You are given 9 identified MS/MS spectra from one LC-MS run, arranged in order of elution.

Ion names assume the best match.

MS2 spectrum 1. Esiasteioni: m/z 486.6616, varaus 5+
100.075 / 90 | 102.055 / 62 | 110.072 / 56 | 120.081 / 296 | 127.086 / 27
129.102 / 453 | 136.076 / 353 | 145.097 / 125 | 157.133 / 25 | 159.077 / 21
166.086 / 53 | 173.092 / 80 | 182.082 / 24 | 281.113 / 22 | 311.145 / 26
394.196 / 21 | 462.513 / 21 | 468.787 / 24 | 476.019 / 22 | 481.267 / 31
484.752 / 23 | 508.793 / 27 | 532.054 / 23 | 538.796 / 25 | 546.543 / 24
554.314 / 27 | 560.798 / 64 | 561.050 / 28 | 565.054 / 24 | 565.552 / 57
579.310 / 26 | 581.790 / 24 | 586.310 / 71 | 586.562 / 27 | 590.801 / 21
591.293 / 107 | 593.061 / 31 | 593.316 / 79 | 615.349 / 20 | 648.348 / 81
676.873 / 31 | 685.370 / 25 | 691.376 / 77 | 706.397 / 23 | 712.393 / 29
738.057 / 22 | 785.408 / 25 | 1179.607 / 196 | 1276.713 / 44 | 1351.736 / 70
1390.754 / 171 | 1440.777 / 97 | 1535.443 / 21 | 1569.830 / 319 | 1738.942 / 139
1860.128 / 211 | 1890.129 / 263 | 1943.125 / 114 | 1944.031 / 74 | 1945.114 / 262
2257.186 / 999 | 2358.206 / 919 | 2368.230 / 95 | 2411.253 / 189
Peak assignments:
166.086	y1+ +F
281.113	y2+ +D
1276.713	y10+
1390.754	y11+ +N
1738.942	y14+ +GYK
648.348	y16+++ +GF
2257.186	y19+ +GEK
173.092	b2+ +AT
145.097	a2+
159.077	int. TG
102.055	imm(E)
110.072	imm(H)
120.081	imm(F)
136.076	imm(Y)
Peptide: ATGEKGFGYKNSKFHRVIKDF
Certainty: 90%
Mods: none
Share of listed intensity explained: 35%

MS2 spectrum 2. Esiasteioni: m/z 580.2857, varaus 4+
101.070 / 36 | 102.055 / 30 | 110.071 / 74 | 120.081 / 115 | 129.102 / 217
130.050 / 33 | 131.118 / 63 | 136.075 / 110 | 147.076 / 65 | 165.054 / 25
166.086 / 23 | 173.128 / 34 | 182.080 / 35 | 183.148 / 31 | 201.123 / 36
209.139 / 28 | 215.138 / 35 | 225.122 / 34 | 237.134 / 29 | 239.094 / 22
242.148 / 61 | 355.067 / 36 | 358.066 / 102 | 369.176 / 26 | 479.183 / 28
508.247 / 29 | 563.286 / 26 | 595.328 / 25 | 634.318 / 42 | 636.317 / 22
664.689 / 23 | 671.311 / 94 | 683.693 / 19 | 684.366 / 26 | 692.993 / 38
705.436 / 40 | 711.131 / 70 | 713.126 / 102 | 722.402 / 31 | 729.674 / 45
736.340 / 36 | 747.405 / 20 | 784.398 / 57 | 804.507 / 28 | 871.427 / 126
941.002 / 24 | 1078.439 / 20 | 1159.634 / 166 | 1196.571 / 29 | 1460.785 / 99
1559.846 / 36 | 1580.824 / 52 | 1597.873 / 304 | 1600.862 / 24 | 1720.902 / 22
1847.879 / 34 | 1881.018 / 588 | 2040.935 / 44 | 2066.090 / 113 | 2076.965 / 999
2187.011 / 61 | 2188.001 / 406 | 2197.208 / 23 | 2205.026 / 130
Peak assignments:
166.086	y1+ +F
508.247	y4+ +GER
671.311	y5+ +Y
784.398	y6+ +I
871.427	y7+ +S
636.317	y12++
1847.879	y17+
2076.965	y20+ +GGD
692.993	y20+++
2205.026	y21+ +Q
242.148	b2+ +IQ
2187.011	y21-H2O+
2188.001	y21-NH3+
225.122	b2-NH3+
173.128	int. SI-CO
201.123	int. SI
101.070	imm(Q)
102.055	imm(E)
120.081	imm(F)
136.075	imm(Y)
Peptide: IQGGDFTRGDGTGGKSIYGERF
Certainty: 90%
Mods: none
Share of listed intensity explained: 46%

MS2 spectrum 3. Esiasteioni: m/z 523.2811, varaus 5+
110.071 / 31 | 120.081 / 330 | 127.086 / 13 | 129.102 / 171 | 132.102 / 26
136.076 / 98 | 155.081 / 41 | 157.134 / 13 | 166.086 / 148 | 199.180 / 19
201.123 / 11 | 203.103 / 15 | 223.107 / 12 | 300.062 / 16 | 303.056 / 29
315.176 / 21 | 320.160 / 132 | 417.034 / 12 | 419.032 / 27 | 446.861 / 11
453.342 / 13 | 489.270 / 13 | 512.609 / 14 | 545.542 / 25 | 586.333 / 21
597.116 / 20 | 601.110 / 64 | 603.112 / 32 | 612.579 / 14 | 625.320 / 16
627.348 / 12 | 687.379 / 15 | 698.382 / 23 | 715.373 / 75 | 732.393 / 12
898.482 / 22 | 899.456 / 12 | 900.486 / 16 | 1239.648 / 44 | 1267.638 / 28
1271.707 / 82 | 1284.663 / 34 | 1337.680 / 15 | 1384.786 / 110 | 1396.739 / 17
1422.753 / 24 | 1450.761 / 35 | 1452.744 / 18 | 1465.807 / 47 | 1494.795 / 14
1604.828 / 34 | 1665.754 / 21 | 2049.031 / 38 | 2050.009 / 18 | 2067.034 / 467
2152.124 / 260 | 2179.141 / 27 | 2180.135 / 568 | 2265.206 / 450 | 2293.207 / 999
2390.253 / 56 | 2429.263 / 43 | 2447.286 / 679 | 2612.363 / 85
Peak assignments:
166.086	y1+ +F
223.107	y2+ +G
320.160	y3+ +P
586.333	b6+
715.373	b7+ +E
900.486	b9+ +KG
1267.638	b12+ +FGY
1452.744	b14+ +KG
2067.034	b19+
2180.135	b20+ +I
2293.207	b21+ +I
2390.253	b22+ +P
2447.286	b23+ +G
625.320	b12-H2O++
2049.031	b19-H2O+
2050.009	b19-NH3+
2429.263	b23-H2O+
687.379	a7+
1239.648	a12+
2152.124	a20+
2265.206	a21+
2612.363	parent+
127.086	int. PG-CO
155.081	int. PG
201.123	int. LS
110.071	imm(H)
120.081	imm(F)
136.076	imm(Y)
Peptide: RALSTGEKGFGYKGSSFHRIIPGF
Certainty: 90%
Mods: none
Share of listed intensity explained: 81%

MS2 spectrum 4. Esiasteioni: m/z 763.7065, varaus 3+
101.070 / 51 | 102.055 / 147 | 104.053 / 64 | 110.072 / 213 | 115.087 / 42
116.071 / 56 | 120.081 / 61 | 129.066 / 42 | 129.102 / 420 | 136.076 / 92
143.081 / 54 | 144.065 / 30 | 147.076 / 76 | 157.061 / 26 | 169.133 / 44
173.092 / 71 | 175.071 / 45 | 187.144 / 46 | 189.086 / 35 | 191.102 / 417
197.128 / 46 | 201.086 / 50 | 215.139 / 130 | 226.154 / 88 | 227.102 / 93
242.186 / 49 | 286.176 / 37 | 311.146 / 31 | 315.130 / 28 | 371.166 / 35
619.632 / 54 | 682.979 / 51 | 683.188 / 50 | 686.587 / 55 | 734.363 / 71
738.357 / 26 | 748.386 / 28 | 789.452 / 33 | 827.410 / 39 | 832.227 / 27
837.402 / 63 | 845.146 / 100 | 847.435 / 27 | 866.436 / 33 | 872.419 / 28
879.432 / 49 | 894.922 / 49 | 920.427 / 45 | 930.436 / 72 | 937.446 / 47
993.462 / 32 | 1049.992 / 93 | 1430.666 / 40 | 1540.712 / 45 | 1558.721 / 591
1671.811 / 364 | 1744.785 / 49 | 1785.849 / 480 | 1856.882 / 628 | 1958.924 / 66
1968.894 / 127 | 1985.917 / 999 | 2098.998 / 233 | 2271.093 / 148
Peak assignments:
191.102	y2+ +TA
242.186	b2+ +IK
286.176	b5++ +EVT
1558.721	b13+
1671.811	b14+ +I
1785.849	b15+ +N
1856.882	b16+ +A
1985.917	b17+ +E
993.462	b17++
2098.998	b18+ +L
1049.992	b18++
173.092	y2-H2O+
1540.712	b13-H2O+
827.410	b14-H2O++
920.427	b16-NH3++
1968.894	b17-NH3+
187.144	int. LT-CO
197.128	int. LT-H2O
201.086	int. AE
215.139	int. LT
315.130	int. NAE
102.055	imm(E)
Peptide: IKEVTERAEDEEEINAELTA
Certainty: 90%
Mods: none
Share of listed intensity explained: 63%

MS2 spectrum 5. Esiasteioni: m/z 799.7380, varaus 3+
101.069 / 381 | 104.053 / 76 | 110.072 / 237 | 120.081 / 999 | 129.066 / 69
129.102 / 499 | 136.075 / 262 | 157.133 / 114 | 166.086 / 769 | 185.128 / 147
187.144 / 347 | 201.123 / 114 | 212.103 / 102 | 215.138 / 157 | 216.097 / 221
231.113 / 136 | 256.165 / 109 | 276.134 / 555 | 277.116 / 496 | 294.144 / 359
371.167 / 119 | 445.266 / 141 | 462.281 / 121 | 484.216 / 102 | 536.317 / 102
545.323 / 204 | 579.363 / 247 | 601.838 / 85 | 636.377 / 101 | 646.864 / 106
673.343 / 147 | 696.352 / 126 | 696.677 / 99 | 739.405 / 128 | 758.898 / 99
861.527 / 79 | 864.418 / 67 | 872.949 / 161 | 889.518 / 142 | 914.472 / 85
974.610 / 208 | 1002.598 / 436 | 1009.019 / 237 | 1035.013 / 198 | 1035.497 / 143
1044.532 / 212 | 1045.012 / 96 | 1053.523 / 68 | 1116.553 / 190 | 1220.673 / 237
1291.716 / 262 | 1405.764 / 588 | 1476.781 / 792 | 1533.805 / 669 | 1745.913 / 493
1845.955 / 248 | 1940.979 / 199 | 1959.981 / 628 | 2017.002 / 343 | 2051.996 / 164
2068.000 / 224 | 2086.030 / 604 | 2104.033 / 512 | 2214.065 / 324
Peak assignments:
166.086	y1+ +F
294.144	y2+ +Q
215.138	b2+ +TL
579.363	b5+ +KHV
636.377	b6+ +G
889.518	b9+ +PGV
445.266	b9++
1002.598	b10+ +L
545.323	b11++ +S
1220.673	b12+ +M
1291.716	b13+ +A
1405.764	b14+ +N
1476.781	b15+ +A
1533.805	b16+ +G
872.949	b18++ +PN
1845.955	b19+ +T
1959.981	b20+ +N
2017.002	b21+ +G
1009.019	b21++
2104.033	b22+ +S
1116.553	b23++ +Q
276.134	y2-H2O+
277.116	y2-NH3+
462.281	b4-H2O+
536.317	b11-H2O++
601.838	b12-H2O++
758.898	b16-NH3++
914.472	b19-H2O++
2086.030	b22-H2O+
2214.065	b23-H2O+
187.144	a2+
861.527	a9+
974.610	a10+
129.066	int. AG
201.123	int. LS
212.103	int. PN
216.097	int. NT
101.069	imm(Q)
104.053	imm(M)
110.072	imm(H)
120.081	imm(F)
Peptide: TLKHVGPGVLSMANAGPNTNGSQF
Certainty: 99%
Mods: none
Share of listed intensity explained: 76%

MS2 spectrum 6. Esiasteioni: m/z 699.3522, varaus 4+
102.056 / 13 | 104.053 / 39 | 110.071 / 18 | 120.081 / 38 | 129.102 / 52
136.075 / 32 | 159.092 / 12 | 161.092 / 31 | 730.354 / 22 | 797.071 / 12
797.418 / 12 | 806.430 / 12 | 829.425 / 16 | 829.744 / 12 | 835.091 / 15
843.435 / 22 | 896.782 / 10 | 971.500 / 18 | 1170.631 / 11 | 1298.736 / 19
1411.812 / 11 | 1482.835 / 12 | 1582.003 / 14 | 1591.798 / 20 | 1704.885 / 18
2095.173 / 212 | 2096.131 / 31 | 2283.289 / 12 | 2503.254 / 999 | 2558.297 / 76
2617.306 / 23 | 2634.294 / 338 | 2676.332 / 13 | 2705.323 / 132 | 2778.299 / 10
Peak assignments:
161.092	y2+ +AA
730.354	b6+
843.435	b7+ +I
971.500	b8+ +Q
1170.631	b10+ +KA
1298.736	b11+ +K
1411.812	b12+ +L
1482.835	b13+ +A
2096.131	b18+
2503.254	b21+ +YED
835.091	b21+++
2634.294	b22+ +M
2705.323	b23+ +A
2617.306	b22-NH3+
102.056	imm(E)
104.053	imm(M)
136.075	imm(Y)
Peptide: (+42.01)-MERASLIQKAKLAEQAERYEDMAA
Certainty: 90%
Mods: acetylation on the N-terminus
Share of listed intensity explained: 76%

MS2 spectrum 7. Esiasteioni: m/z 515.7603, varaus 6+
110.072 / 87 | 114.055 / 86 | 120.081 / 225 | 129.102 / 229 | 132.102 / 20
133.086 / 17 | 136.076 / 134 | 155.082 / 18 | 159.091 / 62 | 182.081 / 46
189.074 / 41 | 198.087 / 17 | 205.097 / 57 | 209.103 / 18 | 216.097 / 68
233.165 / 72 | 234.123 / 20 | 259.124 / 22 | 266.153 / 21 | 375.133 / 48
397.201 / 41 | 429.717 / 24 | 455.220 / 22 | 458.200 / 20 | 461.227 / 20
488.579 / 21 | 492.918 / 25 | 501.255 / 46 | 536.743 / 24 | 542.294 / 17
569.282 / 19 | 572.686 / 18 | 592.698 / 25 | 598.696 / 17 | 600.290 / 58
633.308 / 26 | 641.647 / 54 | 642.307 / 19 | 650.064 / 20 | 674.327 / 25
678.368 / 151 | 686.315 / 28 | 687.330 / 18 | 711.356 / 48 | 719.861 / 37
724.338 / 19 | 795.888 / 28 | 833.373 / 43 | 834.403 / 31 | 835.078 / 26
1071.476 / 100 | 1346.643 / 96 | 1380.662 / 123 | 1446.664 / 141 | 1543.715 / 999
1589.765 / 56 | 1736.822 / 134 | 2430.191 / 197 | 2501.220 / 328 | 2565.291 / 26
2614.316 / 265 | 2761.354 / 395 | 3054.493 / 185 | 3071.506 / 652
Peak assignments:
678.368	y5+
397.201	y6++ +D
1071.476	y8+ +YD
600.290	y9++ +K
1346.643	y10+ +F
1589.765	y12+ +DK
1736.822	y13+ +F
641.647	y14+++ +W
2430.191	y18+
2501.220	y19+ +A
834.403	y19+++
2614.316	y20+ +L
2761.354	y21+ +F
114.055	b1+ +(+42.01)-A
458.200	b4-H2O+
198.087	int. TN-H2O
209.103	int. AH
216.097	int. TN
110.072	imm(H)
120.081	imm(F)
136.076	imm(Y)
159.091	imm(W)
Peptide: (+42.01)-ATNFLAHEKIWFDKFKYDDAERRF
Certainty: 99%
Mods: acetylation on the N-terminus
Share of listed intensity explained: 44%

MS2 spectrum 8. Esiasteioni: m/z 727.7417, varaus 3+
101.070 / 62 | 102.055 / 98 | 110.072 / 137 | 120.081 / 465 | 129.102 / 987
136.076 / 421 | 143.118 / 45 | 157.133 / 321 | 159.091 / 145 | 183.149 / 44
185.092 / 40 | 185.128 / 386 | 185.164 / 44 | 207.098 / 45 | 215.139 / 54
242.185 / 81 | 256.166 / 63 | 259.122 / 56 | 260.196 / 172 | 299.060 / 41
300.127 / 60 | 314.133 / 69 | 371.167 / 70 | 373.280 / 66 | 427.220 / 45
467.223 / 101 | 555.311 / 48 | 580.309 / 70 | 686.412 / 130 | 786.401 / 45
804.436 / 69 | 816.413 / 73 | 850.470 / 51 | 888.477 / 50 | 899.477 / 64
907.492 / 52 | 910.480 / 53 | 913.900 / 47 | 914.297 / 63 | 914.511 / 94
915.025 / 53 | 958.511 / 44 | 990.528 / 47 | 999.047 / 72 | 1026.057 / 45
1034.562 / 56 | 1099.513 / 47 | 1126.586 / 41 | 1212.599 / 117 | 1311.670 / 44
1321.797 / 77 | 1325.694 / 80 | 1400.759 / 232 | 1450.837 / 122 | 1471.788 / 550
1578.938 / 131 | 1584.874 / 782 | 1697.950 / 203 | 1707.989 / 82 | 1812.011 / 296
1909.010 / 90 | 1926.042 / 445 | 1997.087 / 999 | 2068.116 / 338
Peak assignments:
260.196	y2+ +KL
373.280	y3+ +L
686.412	y6+ +PSE
888.477	y8+ +AM
1400.759	y13+
1471.788	y14+ +A
1584.874	y15+ +L
1697.950	y16+ +L
1812.011	y17+ +N
1926.042	y18+ +N
1997.087	y19+ +A
999.047	y19++
2068.116	y20+ +A
1034.562	y20++
185.128	b2+ +LA
256.166	b3+ +A
242.185	y2-H2O+
1909.010	y18-NH3+
990.528	y19-NH3++
1026.057	y20-NH3++
467.223	b5-NH3+
580.309	b6-NH3+
157.133	a2+
185.092	int. PS
300.127	int. ANN
314.133	int. PSE
371.167	int. AANN
427.220	int. PSEL
555.311	int. PSELK
102.055	imm(E)
Peptide: LAANNLLAGLRGEAMPSELKL
Certainty: 99%
Mods: none
Share of listed intensity explained: 60%

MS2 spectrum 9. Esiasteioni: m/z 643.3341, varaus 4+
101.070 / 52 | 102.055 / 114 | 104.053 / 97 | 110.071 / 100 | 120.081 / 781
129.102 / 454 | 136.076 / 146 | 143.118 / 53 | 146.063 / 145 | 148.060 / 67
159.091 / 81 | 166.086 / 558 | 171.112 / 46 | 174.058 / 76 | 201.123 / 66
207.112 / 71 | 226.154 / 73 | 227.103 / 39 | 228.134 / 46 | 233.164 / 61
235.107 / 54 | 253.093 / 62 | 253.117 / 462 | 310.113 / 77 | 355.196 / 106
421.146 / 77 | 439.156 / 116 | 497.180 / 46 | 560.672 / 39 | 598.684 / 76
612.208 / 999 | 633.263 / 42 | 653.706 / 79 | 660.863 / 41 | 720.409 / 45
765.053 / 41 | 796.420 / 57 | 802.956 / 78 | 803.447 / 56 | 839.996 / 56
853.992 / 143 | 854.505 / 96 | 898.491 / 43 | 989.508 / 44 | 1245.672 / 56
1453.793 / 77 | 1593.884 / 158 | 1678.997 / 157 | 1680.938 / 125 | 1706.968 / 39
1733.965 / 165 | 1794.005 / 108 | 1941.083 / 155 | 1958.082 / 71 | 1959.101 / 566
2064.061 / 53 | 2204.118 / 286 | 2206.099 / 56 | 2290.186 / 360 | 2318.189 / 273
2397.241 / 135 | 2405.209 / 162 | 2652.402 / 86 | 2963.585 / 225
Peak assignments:
166.086	y1+ +F
253.117	y2+ +S
802.956	y14++
1733.965	y15+ +E
1959.101	y17+ +PK
653.706	y17+++
2397.241	y21+
174.058	b1+ +(+42.01)-M
497.180	b4+ +EGH
612.208	b5+ +D
2318.189	b20+
2405.209	b21+ +S
235.107	y2-H2O+
1941.083	y17-H2O+
146.063	a1+
2290.186	a20+
143.118	int. IG-CO
171.112	int. IG
201.123	int. LS
226.154	int. PK
227.103	int. EP
228.134	int. IGG
253.093	int. HD
310.113	int. GHD
355.196	int. PKE
439.156	int. EGHD
101.070	imm(Q)
102.055	imm(E)
104.053	imm(M)
110.071	imm(H)
120.081	imm(F)
Peptide: (+42.01)-MEGHDPKEPEQLRKLFIGGLSF
Certainty: 90%
Mods: acetylation on the N-terminus
Share of listed intensity explained: 66%

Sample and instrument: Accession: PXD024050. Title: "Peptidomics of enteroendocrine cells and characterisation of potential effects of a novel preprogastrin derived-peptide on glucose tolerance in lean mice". Sampled organism(s): Mus musculus. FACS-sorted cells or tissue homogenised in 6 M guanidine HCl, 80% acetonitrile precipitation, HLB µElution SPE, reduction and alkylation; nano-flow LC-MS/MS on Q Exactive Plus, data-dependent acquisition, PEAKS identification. Measurement was carried out with no protease digestion.